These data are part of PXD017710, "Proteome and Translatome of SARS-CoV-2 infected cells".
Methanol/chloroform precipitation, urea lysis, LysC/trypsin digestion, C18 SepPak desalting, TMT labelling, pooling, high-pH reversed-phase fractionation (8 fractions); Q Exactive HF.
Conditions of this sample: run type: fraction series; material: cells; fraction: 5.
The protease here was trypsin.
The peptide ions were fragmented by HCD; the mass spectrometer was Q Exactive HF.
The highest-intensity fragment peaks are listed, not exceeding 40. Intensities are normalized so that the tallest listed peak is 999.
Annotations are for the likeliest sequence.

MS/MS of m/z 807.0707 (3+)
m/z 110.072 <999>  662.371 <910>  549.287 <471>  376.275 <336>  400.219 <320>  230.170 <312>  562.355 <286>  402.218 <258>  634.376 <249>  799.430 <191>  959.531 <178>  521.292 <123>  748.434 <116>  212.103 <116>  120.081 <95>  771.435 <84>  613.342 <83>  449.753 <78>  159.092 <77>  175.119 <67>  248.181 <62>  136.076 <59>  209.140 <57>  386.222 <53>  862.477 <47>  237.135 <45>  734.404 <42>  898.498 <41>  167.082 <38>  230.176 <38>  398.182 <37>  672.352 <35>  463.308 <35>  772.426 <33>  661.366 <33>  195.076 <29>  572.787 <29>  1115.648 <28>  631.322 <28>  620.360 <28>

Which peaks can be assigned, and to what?
376.275	y1 +K[+229.1629]
562.355	y2 +W
748.434	y3 +W
862.477	y4 +N
959.531	y5 +P
402.218	b2 +[+229.1629]-GD
549.287	b3 +F
662.371	b4 +I
799.430	b5 +H
400.219	b5^2
898.498	b6 +V
449.753	b6^2
572.787	b8^2 +MD
521.292	a3
634.376	a4
771.435	a5
209.140	HV-CO internal
212.103	PN internal
237.135	HV internal
398.182	PNW internal
110.072	imm(H)
120.081	imm(F)
159.092	imm(W)
230.170	tag ion

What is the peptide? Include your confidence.
[+229.1629]-GDFIHVMDNSDPNWWK[+229.1629]
Chance of being right: 0.99

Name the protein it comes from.
Growth factor receptor-bound protein 2 (GRB2, P62993), residues 180 to 195.

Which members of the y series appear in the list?
y1, y2, y3, y4 and y5.

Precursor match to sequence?
The mass error is +2.9 ppm, as the calculated m/z is 807.0684.

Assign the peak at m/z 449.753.
The ion b6^2 accounts for m/z 449.753: the first 6 residues (GDFIHV), charge 2+.